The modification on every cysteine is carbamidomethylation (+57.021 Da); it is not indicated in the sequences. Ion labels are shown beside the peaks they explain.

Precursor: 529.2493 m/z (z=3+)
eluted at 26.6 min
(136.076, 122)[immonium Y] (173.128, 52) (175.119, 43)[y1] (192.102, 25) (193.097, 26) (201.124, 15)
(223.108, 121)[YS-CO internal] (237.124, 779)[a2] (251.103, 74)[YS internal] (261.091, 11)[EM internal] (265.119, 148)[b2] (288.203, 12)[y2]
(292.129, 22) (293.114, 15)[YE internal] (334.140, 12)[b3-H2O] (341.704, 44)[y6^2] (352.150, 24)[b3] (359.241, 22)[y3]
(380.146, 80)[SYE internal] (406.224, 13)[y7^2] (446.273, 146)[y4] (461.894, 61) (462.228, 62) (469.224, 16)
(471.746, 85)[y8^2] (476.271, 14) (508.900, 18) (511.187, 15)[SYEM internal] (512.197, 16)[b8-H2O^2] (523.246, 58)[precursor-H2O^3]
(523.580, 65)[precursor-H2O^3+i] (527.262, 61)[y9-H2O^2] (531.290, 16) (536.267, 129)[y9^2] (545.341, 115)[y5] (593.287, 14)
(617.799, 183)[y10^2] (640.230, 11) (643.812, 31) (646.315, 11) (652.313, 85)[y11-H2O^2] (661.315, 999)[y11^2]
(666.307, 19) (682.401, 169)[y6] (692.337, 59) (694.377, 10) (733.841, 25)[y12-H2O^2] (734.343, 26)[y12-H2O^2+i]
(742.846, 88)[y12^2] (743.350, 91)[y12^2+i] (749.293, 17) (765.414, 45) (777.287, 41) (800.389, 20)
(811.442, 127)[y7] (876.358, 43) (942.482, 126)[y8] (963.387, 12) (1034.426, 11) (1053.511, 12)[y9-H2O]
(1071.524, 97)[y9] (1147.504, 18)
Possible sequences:
* TYSYEMEHVSAIR (firm)
Modified residues: none | Share of listed intensity explained: 86% | Cleavages seen: 12 of 12

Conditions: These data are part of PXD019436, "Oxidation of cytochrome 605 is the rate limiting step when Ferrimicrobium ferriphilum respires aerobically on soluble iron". Taxon: Ferrimicrobium acidiphilum DSM 19497. Sample conditions: strain: DSM 19497; material: cells. Protein cleavage by trypsin. Acquired on Orbitrap Fusion with HCD.